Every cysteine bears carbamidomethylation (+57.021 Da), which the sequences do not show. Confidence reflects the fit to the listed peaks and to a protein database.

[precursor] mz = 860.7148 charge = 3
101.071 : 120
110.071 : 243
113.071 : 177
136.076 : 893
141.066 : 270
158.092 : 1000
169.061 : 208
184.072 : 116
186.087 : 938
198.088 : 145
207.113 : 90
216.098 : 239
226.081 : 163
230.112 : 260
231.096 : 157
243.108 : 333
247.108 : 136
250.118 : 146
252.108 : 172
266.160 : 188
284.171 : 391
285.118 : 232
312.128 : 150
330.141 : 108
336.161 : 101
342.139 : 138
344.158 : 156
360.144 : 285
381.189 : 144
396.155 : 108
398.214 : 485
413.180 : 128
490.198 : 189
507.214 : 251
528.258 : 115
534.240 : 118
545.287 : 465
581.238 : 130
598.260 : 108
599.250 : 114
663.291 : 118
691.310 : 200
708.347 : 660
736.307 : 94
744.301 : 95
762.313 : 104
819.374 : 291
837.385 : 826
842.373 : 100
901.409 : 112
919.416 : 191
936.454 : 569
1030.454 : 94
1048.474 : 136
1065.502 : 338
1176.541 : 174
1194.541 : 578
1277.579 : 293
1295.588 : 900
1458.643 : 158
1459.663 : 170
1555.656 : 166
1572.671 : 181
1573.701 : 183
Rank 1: NAGSNTAYTQNYTEEVEYFNHK
Confidence: 0.99
Precursor mass error: +1.0 ppm; Matched intensity: 80%; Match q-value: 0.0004; Observed mass: 2579.123 Da
Assignments:
  284.171 y2
  398.214 y3
  545.287 y4
  708.347 y5
  837.385 y6
  936.454 y7
  1065.502 y8
  1194.541 y9
  1295.588 y10
  1458.643 y11
  1572.671 y12
  901.409 y14 2+
  186.087 b2
  243.108 b3
  330.141 b4
  266.160 y2-H2O
  381.189 y3-NH3
  528.258 y4-NH3
  691.310 y5-NH3
  819.374 y6-H2O
  919.416 y7-NH3
  1048.474 y8-NH3
  1176.541 y9-H2O
  1277.579 y10-H2O
  1555.656 y12-NH3
  842.373 y13-NH3 2+
  169.061 b2-NH3
  226.081 b3-NH3
  312.128 b4-H2O
  598.260 b7-H2O
  599.250 b7-NH3
  762.313 b8-NH3
  158.092 a2
  198.088 NT-H2O internal
  216.098 NT internal
  230.112 TQ internal
  231.096 TE internal
  252.108 NH internal
  344.158 TQN internal
  101.071 immonium Q
  110.071 immonium H
  136.076 immonium Y

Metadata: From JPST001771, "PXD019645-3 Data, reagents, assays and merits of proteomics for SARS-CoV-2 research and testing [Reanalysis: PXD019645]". Experimental condition: material: cells. Peptides were produced with trypsin as the protease. Instrument used: Orbitrap Fusion Lumos.